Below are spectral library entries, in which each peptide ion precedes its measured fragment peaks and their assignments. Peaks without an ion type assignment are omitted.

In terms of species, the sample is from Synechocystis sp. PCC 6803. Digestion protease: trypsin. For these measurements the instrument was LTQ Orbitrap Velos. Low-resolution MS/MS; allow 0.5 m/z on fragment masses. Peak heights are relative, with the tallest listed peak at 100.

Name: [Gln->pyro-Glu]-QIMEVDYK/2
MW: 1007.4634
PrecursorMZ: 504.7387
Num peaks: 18
393.04 19 y6++
425.45 100 y3
426.57 3 y3 13C
485.27 57 b4
486.28 7 b4 13C
495.81 9 prec-H2O++
524.29 83 y4
525.28 5 y4 13C
556.25 7 a5
566.39 3 b5-H2O
584.29 77 b5
585.41 4 b5 13C
635.46 1 y5-H2O
653.38 26 y5
654.51 1 y5 13C
699.35 5 b6
784.42 2 y6
862.52 2 b7
Conf.: near certain

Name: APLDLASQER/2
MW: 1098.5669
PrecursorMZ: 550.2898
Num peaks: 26
169.12 4 b2
175.08 3 y1
282.32 7 b3
505.96 11 y9-H2O++
510.31 35 b5
514.96 100 y9++
519.25 70 y4
520.30 14 y4 13C
541.39 39 prec-H2O++
581.31 16 b6
582.34 7 b6 13C
590.30 84 y5
591.29 21 y5 13C
650.36 3 b7-H2O
703.42 41 y6
704.39 10 y6 13C
796.54 3 b8
797.55 2 b8 13C
800.42 2 y7-H2O
818.40 50 y7
819.40 22 y7 13C
913.51 1 y8-H2O
925.55 4 b9
926.50 2 b9 13C
931.49 28 y8
932.53 13 y8 13C
Conf.: near certain

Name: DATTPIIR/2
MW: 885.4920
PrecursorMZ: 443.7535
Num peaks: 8
187.12 3 b2
288.30 3 y2
351.03 2 y6++
435.01 100 prec-H2O++
498.41 14 y4
499.39 2 y4 13C
700.50 10 y6
701.51 1 y6 13C
Conf.: very likely

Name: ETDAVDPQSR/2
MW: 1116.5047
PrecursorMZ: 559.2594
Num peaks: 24
175.18 1 y1
262.30 2 y2
399.37 23 b4-H2O
400.39 5 b4-H2O 13C
417.30 6 b4
470.30 19 y4-NH3
487.29 39 y4
488.28 10 y4 13C
498.23 50 b5-H2O
499.22 12 b5-H2O 13C
516.22 20 b5
550.01 17 prec-H2O++
602.28 100 y5
603.24 21 y5 13C
613.31 6 b6-H2O
614.31 2 b6-H2O 13C
631.20 5 b6
632.26 2 b6 13C
701.37 20 y6
702.35 7 y6 13C
772.50 4 y7
773.45 2 y7 13C
887.38 7 y8
888.36 2 y8 13C
Conf.: near certain